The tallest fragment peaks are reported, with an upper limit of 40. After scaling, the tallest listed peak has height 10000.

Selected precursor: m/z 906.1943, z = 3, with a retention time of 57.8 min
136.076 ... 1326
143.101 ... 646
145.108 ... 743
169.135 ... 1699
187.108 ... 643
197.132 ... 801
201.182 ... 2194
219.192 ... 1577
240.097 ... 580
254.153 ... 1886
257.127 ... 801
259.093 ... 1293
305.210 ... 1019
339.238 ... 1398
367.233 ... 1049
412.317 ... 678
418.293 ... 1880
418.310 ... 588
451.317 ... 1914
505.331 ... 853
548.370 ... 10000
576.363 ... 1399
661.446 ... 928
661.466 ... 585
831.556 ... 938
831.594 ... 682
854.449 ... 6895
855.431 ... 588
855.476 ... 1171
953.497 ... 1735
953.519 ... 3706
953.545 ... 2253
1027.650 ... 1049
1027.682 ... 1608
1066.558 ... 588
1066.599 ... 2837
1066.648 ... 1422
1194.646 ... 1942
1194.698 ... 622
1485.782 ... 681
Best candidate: [iTRAQ8plex]-LSAYDVLQQYGFPVGLLPK[iTRAQ8plex]
Match confidence: 0.99
Modified residues: an iTRAQ 8-plex tag on the N-terminus and an iTRAQ 8-plex tag on K19; Chemical formula: C115[13C]14H202N28[15N]2O33; Calculated mass: 2715.5461 Da; Stretches of unproven order: Y4-D5, Q9-Y10, G11-F12, P13-V14, G15-L16
Ion assignments:
y1 451.317
y2 548.370
y3 661.446
y5 831.556
y7 1027.682
b1 418.293
b2 505.331
b3 576.363
b5 854.449
b6 953.519
b7 1066.599
b8 1194.646
b10 1485.782
PVGL internal 367.233
Imm-Y 136.076
intact tag 305.210

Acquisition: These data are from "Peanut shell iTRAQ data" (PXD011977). The sample was prepared from Arachis hypogaea. Sample details: run type: fraction series; material: shell; extract: high-pH reversed-phase peptide fraction; itraq channels: mixed treatment conditions. Peptides were produced with trypsin as the protease. Measurements were performed with TripleTOF 5600 as the instrument.